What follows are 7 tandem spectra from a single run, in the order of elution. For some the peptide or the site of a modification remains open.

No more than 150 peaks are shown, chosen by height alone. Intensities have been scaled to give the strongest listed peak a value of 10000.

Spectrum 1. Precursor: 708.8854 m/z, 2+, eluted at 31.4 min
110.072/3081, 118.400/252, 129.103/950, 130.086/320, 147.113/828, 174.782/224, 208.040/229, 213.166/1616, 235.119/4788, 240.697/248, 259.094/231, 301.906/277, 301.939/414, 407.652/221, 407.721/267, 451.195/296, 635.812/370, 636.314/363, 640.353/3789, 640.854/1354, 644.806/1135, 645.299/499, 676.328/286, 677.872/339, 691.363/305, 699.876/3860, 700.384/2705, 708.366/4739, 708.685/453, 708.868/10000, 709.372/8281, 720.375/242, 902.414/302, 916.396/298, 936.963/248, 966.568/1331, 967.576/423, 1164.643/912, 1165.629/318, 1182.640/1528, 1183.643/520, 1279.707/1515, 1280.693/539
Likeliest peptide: HPTDIRPPEQVK, good, 90%
PTMs: none
Error: +2.9 ppm
Source protein: Neurofilament heavy polypeptide (Nefh, P19246)
Order taken from the database: T3-D4, I5-R6, P7-V11
Ions assigned: 147.113 y1 +K, 966.568 y8, 1182.640 y10 +TD, 1279.707 y11 +P, 640.353 y11++, 235.119 b2 +HP, 451.195 b4 +TD, 720.375 b6 +IR, 129.103 y1-H2O, 130.086 y1-NH3, 1164.643 y10-H2O, 1165.629 y10-NH3, 699.876 parent-H2O++, 110.072 imm H, 640.854 y11++ 13C, 700.384 parent-H2O++ 13C, 967.576 y8 13C, 1183.643 y10 13C

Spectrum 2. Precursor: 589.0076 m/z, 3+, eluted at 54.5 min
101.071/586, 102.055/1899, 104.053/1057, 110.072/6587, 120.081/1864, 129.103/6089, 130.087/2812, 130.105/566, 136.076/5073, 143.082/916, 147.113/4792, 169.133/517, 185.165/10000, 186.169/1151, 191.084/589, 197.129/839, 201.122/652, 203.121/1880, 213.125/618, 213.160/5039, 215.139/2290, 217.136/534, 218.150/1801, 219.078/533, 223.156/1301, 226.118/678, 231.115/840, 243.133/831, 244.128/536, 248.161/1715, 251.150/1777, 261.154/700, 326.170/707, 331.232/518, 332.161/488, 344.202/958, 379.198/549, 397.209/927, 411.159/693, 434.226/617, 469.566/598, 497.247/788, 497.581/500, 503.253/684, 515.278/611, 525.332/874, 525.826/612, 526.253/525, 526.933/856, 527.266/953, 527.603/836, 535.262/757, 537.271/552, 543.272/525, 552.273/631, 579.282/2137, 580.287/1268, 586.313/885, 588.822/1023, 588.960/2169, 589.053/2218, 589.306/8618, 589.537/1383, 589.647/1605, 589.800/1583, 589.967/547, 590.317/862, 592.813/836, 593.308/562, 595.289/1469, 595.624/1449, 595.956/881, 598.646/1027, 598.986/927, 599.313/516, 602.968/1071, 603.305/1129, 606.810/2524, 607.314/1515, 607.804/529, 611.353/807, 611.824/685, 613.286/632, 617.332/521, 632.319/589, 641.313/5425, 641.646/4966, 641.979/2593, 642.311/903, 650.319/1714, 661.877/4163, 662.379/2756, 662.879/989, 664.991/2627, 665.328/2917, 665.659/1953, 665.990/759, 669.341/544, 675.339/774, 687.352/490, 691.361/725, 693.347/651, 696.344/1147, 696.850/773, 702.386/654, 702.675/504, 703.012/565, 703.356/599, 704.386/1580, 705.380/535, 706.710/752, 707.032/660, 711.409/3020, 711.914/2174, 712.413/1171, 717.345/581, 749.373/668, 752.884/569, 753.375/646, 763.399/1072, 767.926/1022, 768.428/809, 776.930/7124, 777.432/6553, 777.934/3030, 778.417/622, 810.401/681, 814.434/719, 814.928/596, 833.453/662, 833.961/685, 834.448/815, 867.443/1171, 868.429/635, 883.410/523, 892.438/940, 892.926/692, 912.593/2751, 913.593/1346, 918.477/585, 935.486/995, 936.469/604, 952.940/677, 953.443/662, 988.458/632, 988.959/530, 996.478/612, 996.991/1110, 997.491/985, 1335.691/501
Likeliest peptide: VIMVTGDHPITAKAIAK, firm, 99%
PTMs: none
Error: +2.4 ppm
Order taken from the database: V1-I2, G6-D7, P9-A14
Ions assigned: 147.113 y1 +K, 218.150 y2 +A, 331.232 y3 +I, 912.593 y9, 525.332 y10++ +H, 611.353 y12++ +GD, 661.877 y13++ +T, 711.409 y14++ +V, 776.930 y15++ +M, 213.160 b2 +VI, 344.202 b3 +M, 129.103 y1-H2O, 130.087 y1-NH3, 201.122 y2-NH3, 767.926 y15-H2O++, 185.165 a2, 104.053 imm M, 110.072 imm H, 130.105 y1-H2O 13C, 186.169 a2 13C, 662.379 y13++ 13C, 662.879 y13++ 13C2, 711.914 y14++ 13C, 712.413 y14++ 13C2, 768.428 y15-H2O++ 13C, 777.432 y15++ 13C, 777.934 y15++ 13C2, 913.593 y9 13C

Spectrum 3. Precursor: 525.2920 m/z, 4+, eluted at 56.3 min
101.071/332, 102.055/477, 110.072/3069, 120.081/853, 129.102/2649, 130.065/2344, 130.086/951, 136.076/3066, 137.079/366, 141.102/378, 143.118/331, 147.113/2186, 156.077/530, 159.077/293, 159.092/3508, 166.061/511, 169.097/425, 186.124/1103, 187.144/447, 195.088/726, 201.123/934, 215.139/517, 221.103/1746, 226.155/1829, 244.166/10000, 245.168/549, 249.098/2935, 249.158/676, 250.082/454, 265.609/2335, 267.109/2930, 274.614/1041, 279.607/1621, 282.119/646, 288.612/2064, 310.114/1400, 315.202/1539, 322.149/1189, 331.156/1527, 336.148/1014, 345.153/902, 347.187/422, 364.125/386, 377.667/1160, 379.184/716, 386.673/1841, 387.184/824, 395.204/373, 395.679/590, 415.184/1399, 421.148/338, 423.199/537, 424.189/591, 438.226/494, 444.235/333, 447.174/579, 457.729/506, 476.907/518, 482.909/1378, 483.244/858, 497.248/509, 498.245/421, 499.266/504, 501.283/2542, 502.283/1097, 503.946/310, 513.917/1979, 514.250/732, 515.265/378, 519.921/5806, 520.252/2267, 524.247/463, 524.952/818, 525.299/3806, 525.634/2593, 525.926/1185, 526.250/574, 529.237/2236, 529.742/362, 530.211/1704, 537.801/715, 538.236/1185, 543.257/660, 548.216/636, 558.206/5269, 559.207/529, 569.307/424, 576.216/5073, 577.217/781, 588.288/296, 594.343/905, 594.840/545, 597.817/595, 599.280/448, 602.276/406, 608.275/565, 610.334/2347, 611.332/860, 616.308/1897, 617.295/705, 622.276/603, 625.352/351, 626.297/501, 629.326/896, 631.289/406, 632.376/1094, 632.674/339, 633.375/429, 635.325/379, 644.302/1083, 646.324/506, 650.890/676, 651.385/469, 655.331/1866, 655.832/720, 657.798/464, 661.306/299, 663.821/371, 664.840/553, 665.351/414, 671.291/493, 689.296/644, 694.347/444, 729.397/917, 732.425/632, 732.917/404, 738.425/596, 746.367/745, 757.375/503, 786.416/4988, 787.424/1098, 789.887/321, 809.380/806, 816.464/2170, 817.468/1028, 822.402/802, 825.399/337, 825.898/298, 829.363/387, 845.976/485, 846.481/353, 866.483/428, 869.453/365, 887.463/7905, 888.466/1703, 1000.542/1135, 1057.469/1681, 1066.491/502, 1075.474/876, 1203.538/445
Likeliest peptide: NVGHNIYILAHQLARHNK, good, 90%
PTMs: none
Error: +2.1 ppm
Source protein: Inositol 1,4,5-trisphosphate-gated calcium channel ITPR1 (Itpr1, P11881)
Order taken from the database: N1-H4, N5-I6, A10-H11, A14-N17
Ions assigned: 147.113 y1 +K, 625.352 y5, 738.425 y6 +L, 866.483 y7 +Q, 537.801 y9++ +AH, 594.343 y10++ +L, 650.890 y11++ +I, 732.425 y12++ +Y, 845.976 y14++ +NI, 635.325 b6, 129.102 y1-H2O, 130.086 y1-NH3, 186.124 a2, 101.071 imm Q, 110.072 imm H, 136.076 imm Y, 137.079 imm Y 13C, 594.840 y10++ 13C, 846.481 y14++ 13C

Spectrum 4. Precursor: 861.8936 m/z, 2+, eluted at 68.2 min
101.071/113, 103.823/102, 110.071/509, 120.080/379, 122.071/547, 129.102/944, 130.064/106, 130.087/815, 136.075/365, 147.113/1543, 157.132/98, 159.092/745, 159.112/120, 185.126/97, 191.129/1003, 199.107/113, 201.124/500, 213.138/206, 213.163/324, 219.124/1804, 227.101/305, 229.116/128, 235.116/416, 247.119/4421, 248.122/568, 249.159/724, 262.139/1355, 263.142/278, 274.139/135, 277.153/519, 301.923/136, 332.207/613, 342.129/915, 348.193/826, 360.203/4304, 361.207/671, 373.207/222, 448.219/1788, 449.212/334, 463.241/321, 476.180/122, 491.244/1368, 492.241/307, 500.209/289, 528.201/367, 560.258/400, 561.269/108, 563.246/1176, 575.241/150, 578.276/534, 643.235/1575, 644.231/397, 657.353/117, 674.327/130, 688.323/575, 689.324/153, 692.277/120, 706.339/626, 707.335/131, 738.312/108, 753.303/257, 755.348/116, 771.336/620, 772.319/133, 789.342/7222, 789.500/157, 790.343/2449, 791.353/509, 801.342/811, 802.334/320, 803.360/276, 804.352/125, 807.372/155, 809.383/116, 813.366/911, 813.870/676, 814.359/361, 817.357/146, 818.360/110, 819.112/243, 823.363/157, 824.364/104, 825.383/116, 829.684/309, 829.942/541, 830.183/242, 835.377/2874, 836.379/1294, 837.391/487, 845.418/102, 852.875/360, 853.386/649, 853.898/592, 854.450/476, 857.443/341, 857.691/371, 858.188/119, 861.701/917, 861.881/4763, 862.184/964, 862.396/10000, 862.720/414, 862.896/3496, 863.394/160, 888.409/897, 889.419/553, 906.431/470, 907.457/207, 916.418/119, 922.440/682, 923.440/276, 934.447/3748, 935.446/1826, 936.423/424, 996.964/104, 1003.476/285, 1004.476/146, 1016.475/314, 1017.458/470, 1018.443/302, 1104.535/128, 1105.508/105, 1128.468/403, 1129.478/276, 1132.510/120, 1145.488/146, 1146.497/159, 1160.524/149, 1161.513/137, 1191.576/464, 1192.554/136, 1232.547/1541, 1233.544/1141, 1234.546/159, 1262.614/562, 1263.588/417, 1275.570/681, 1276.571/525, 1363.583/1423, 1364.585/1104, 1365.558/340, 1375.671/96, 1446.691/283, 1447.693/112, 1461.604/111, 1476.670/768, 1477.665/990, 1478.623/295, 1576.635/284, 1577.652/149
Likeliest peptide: LENTMEAVENSMAQR, tentative, 60%
Ions assigned: 706.339 y6, 835.377 y7 +E, 934.447 y8 +V, 789.342 b7, 888.409 b8 +V, 1017.458 b9 +E, 688.323 y6-H2O, 817.357 y7-H2O, 916.418 y8-H2O, 771.336 b7-H2O, 772.319 b7-NH3, 852.875 parent-H2O++, 853.386 parent-NH3++, 476.180 internal ENTM, 101.071 imm Q, 689.324 y6-H2O 13C, 790.343 b7 13C, 791.353 b7 13C2, 818.360 y7-H2O 13C, 836.379 y7 13C, 889.419 b8 13C, 935.446 y8 13C

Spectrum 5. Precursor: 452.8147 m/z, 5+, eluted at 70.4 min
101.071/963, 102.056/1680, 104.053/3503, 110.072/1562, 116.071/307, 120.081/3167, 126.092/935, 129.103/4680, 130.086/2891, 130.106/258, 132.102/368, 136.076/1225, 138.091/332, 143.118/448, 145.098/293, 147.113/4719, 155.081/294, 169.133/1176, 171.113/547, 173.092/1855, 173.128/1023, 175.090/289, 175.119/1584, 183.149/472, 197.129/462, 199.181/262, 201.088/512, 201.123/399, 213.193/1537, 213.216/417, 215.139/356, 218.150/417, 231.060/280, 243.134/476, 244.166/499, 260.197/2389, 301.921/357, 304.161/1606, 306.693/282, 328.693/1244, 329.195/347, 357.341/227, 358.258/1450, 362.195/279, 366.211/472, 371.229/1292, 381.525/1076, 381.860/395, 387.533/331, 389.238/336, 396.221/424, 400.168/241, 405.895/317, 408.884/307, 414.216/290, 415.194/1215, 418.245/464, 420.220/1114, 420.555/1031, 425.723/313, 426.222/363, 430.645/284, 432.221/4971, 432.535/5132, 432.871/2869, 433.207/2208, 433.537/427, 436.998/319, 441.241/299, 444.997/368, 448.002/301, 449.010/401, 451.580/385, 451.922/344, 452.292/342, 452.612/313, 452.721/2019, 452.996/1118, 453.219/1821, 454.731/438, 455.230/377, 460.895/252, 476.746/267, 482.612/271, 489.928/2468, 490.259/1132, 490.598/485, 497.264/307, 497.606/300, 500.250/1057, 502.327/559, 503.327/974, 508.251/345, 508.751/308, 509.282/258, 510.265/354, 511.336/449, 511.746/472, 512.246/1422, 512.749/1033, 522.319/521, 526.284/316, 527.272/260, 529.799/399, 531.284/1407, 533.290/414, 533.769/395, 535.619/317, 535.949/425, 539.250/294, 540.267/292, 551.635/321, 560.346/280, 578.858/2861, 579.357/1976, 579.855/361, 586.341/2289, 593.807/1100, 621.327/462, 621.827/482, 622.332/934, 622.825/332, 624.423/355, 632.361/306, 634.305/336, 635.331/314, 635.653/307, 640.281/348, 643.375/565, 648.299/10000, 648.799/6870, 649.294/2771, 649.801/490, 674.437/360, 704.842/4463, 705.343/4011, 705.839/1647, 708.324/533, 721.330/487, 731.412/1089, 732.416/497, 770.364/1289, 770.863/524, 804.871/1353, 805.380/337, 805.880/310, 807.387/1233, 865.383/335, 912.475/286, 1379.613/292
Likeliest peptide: RIDDGHRLCNDLMSCVQER, firm, 99%
PTMs: none
Error: +2.8 ppm
Source protein: Protein kinase C and casein kinase substrate in neurons protein 1 (Pacsin1, Q61644)
Order taken from the database: R1-D4, G5-R7, L8-C9, N10-D11
Ions assigned: 175.119 y1 +R, 304.161 y2 +E, 432.221 y3 +Q, 531.284 y4 +V, 634.305 y5 +C, 721.330 y6 +S, 500.250 b4, 425.723 b7++ +GHR, 533.769 b9++ +LC, 648.299 b11++ +ND, 432.535 b11+++, 704.842 b12++ +L, 770.364 b13++ +M, 865.383 b15++ +SC, 415.194 y3-NH3, 804.871 b14-H2O++, 510.265 internal HRLC, 101.071 imm Q, 102.056 imm E, 104.053 imm M, 110.072 imm H, 432.871 b11+++ 13C, 433.207 b11+++ 13C2, 433.537 b11+++ 13C3, 648.799 b11++ 13C, 705.343 b12++ 13C, 705.839 b12++ 13C2, 770.863 b13++ 13C, 805.380 b14-H2O++ 13C, 805.880 b14-H2O++ 13C2

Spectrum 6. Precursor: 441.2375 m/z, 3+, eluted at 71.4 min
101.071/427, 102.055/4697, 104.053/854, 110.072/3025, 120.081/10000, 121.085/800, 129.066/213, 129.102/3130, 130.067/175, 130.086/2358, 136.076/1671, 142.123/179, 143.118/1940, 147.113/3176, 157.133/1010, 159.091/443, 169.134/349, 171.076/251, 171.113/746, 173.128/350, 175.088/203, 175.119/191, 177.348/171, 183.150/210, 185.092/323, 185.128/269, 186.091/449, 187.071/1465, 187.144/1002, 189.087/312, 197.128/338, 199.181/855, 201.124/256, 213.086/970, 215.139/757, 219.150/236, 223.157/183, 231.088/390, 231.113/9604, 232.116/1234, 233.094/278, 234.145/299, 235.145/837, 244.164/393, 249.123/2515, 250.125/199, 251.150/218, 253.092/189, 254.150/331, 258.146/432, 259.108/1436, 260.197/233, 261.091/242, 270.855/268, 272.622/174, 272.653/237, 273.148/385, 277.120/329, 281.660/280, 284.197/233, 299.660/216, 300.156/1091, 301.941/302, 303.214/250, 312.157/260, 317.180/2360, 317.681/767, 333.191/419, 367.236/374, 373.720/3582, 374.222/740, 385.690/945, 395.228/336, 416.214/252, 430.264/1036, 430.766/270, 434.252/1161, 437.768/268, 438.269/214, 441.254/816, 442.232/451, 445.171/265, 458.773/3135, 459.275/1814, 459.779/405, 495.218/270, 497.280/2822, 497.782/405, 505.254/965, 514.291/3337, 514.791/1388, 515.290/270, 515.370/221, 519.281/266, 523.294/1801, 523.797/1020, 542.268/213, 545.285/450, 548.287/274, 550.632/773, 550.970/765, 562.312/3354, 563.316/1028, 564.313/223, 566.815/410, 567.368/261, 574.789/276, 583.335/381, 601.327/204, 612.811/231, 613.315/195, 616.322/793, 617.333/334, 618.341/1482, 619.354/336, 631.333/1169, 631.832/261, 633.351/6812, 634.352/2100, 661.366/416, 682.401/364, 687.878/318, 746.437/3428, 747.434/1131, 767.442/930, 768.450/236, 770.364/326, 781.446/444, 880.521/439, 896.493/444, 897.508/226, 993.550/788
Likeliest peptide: EFEGLLAQMRK, firm, 99%
PTMs: none
Error: +3.5 ppm
Source protein: LIM and calponin homology domains-containing protein 1 (Limch1, Q3UH68)
Order taken from the database: E1-F2
Ions assigned: 147.113 y1 +K, 303.214 y2 +R, 434.252 y3 +M, 562.312 y4 +Q, 281.660 y4++, 633.351 y5 +A, 317.180 y5++, 746.437 y6 +L, 373.720 y6++, 430.264 y7++ +L, 458.773 y8++ +G, 523.294 y9++ +E, 277.120 b2 +EF, 129.102 y1-H2O, 130.086 y1-NH3, 545.285 y4-NH3, 273.148 y4-NH3++, 616.322 y5-NH3, 514.291 y9-H2O++, 259.108 b2-H2O, 445.171 b4-H2O, 102.055 a1, 249.123 a2, 143.118 internal GL-CO, 157.133 internal LA-CO, 171.113 internal GL, 185.128 internal LA, 187.071 internal EG, 284.197 internal GLL, 300.156 internal EGL, 101.071 imm Q, 104.053 imm M, 120.081 imm F, 121.085 imm F 13C, 250.125 a2 13C, 317.681 y5++ 13C, 374.222 y6++ 13C, 430.766 y7++ 13C, 459.275 y8++ 13C, 459.779 y8++ 13C2, 514.791 y9-H2O++ 13C, 515.290 y9-H2O++ 13C2, 523.797 y9++ 13C, 563.316 y4 13C, 634.352 y5 13C, 747.434 y6 13C

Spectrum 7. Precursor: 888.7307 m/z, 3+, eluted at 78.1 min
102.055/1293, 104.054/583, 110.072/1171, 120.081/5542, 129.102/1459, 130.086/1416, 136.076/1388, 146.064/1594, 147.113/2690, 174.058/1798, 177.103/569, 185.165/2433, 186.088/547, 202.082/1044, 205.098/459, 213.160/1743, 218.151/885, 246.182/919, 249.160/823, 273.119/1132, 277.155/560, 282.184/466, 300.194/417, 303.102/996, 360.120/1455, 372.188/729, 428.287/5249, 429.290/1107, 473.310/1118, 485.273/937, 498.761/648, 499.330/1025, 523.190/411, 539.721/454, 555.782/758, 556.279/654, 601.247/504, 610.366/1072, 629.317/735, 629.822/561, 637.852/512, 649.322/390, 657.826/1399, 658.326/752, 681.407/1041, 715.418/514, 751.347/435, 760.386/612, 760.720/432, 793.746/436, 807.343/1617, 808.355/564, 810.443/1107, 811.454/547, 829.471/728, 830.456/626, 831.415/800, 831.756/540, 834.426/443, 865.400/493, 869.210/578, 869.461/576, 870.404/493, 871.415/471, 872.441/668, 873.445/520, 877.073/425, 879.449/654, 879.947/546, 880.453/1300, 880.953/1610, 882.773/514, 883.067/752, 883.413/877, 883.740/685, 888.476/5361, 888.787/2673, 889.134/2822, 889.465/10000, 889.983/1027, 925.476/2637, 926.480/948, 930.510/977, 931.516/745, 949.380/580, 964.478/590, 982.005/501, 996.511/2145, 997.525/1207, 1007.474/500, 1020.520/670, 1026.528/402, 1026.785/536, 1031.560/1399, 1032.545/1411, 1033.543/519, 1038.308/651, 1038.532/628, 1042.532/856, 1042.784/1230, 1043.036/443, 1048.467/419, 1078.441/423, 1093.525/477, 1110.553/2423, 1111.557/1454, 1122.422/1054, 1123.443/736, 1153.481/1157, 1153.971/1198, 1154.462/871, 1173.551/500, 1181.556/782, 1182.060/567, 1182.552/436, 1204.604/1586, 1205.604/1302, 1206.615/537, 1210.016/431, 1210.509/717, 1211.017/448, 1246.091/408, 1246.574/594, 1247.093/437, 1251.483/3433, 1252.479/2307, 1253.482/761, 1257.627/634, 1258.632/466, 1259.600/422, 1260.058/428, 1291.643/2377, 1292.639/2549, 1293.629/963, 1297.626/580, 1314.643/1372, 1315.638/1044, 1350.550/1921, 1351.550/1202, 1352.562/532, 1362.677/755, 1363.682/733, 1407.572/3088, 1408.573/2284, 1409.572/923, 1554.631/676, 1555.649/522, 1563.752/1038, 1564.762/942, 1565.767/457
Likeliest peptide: (ac)-MEGYQRPCDEVGFNADEAHNIVK, firm, 99%
PTMs: acetylation on the N-terminus
Error: -1.6 ppm
Source protein: Dynein light chain Tctex-type 3 (Dynlt3, P56387)
Order taken from the database: P7-D9
Ions assigned: 147.113 y1 +K, 246.182 y2 +V, 473.310 y4 +NI, 610.366 y5 +H, 681.407 y6 +A, 810.443 y7 +E, 925.476 y8 +D, 996.511 y9 +A, 498.761 y9++, 1110.553 y10 +N, 555.782 y10++, 1257.627 y11 +F, 629.317 y11++, 1314.643 y12 +G, 657.826 y12++, 1007.474 y18++, 1181.556 y21++ +GYQ, 174.058 b1 +(ac)-M, 303.102 b2 +E, 360.120 b3 +G, 523.190 b4 +Y, 807.343 b6 +QR, 1122.422 b9 +PCD, 1251.483 b10 +E, 1350.550 b11 +V, 1407.572 b12 +G, 1554.631 b13 +F, 1153.481 b20++, 1210.016 b21++ +I, 129.102 y1-H2O, 130.086 y1-NH3, 1093.525 y10-NH3, 1297.626 y12-NH3, 649.322 y12-NH3++, 146.064 a1, 883.067 parent-NH3+++, 177.103 internal GF-CO, 185.165 internal IV-CO, 186.088 internal NA, 205.098 internal GF, 213.160 internal IV, 102.055 imm E, 104.054 imm M, 110.072 imm H, 120.081 imm F, 136.076 imm Y, 556.279 y10++ 13C, 629.822 y11++ 13C, 658.326 y12++ 13C, 811.454 y7 13C, 926.480 y8 13C, 1111.557 y10 13C, 1182.060 y21++ 13C, 1182.552 y21++ 13C2, 1210.509 b21++ 13C, 1211.017 b21++ 13C2, 1252.479 b10 13C, 1253.482 b10 13C2, 1258.632 y11 13C, 1315.638 y12 13C, 1351.550 b11 13C, 1352.562 b11 13C2, 1408.573 b12 13C, 1409.572 b12 13C2

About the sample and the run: Sample: Mus musculus. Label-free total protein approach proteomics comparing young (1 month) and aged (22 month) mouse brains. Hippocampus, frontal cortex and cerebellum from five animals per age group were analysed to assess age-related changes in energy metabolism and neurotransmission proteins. Recorded for this sample: strain: C57BL/10J; extract: SDS lysate, MED FASP LysC and trypsin digest. The proteins underwent trypsin digestion. The measurements used Q Exactive HF as the mass spectrometer and HCD for fragmentation.